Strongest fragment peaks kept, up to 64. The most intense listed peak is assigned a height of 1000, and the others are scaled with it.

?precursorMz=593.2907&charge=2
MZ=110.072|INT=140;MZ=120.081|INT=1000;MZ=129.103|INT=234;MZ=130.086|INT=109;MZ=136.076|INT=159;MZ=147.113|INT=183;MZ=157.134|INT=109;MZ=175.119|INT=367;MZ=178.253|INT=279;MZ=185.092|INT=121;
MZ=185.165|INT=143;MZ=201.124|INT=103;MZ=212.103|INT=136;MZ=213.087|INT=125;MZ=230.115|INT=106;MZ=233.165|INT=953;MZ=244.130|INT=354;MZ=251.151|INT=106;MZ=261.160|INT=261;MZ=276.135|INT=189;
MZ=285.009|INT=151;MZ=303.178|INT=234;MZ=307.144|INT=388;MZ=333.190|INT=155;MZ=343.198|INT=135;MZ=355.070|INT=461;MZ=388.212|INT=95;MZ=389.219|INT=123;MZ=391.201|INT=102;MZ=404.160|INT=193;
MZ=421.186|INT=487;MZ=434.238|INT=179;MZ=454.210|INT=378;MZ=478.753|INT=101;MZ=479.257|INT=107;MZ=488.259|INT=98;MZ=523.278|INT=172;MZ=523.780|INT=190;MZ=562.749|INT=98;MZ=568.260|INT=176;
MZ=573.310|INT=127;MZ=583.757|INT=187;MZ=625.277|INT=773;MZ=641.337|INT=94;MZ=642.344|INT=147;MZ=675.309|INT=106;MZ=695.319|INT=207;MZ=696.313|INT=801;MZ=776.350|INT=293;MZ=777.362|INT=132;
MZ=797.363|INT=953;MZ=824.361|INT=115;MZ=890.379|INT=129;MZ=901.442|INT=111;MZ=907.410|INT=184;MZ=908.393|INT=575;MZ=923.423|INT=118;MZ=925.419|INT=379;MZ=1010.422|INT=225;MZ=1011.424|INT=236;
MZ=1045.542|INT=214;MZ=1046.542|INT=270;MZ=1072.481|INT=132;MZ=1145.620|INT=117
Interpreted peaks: 147.113 y1; 307.144 y2; 421.186 y3; 568.260 y4; 625.277 y5; 696.313 y6; 797.363 y7; 925.419 y8; 1072.481 y9; 261.160 b2; 389.219 b3; 129.103 y1-H2O; 130.086 y1-NH3; 404.160 y3-NH3; 907.410 y8-H2O; 908.393 y8-NH3; 454.210 y8-H2O 2+; 233.165 a2; 212.103 internal QT-H2O; 230.115 internal QT; 276.135 internal FQ; 120.081 imm(F)
Best hit: LFQTAGFNC(+57.02)K
Estimated confidence: 99%
PTMs: carbamidomethylation on C9; Molecular formula: C53H80N14O15S; Calculated monoisotopic mass: 1184.5648 Da; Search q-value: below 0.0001; Source protein: BREX system P-loop protein BrxC (Moth_2242, Q2RGB0); Residues: 873-882; Species: Moorella thermoacetica; Measured neutral mass: 1184.567 Da

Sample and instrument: Sample organism: Moorella thermoacetica ATCC 39073. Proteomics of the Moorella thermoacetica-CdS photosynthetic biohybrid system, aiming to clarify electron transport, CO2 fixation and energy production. The sample: strain: ATCC 39073. The protein sample was treated with trypsin for digestion. For these measurements the instrument was Orbitrap Fusion Lumos and fragmentation was done by HCD.